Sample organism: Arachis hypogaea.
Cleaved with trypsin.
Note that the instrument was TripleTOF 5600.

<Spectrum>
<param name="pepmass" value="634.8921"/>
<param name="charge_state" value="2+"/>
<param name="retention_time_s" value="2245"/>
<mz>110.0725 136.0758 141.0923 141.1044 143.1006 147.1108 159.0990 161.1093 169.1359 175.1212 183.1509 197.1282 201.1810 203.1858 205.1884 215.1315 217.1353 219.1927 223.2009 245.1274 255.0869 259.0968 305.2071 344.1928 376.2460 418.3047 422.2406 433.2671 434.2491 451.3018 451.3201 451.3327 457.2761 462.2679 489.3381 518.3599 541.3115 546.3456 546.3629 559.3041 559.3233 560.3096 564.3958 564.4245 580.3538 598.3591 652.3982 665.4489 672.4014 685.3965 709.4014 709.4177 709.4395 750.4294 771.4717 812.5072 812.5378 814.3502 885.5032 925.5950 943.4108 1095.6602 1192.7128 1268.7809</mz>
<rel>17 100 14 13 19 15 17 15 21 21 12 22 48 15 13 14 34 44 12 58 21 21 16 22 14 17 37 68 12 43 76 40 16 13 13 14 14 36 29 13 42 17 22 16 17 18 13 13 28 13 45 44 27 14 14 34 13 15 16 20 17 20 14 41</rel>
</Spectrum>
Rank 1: VPFLFTIK[+304.2054] (very strong, 99%)
Chemical formula: C57[13C]7H101N12[15N]O13
Theoretical neutral mass: 1267.7847 Da
Error: -11.9 ppm
Intensity explained: 19%
Measured neutral mass: 1267.770 Da
Assignments: a2 (169.1359); b2 (197.1282); whole tag (305.2071); b3 (344.1928); y1 (451.3201); b4 (457.2761); y2 (564.3958); y3 (665.4489); y4 (812.5072); y5 (925.5950); prec (1268.7809)